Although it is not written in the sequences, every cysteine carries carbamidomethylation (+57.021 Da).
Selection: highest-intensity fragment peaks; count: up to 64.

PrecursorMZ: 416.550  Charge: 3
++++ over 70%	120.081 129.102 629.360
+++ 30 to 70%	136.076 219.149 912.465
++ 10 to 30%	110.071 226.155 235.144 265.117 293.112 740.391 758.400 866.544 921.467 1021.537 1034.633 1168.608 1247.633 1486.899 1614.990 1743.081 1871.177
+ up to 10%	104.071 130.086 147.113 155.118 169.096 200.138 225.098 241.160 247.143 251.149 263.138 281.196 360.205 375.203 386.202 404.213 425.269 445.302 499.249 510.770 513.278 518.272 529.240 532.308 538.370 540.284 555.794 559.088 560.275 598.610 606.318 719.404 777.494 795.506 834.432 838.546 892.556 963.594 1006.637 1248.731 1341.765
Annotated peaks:
110.07 imm H
129.10 y1-H2O
130.09 y1-NH3
136.08 imm Y
147.11 y1
251.15 b2
360.21 y6^2
499.25 y8^2
529.24 b4
555.79 y9^2
606.32 y5
719.40 y6
834.43 y7
1247.63 p
Proposed sequence: HLYDLSRSEK
Confidence: 90%
Runners-up: none found
Chemical formula: C54H86N16O18 | Calculated monoisotopic mass: 1246.6306 Da | Bond coverage: 6 of 9 | Organism: Homo sapiens | Observed mass: 1246.628 Da | Residues whose order the peaks leave open: S6-E9

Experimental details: The origin of the sample is Homo sapiens. Conditions of this sample: strain: Jurkat; material: cells; health: T-cell acute lymphoblastic leukemia; treatment: lysis with Triton X-100; dose: 0.113% (w/v); detergent concentration: high relative to critical micelle concentration; extract: HLA class I immunoprecipitation (W6/32); fraction: pooled odd fractions. The peptides were not produced by a protease digestion step. Recorded on Orbitrap Fusion Lumos.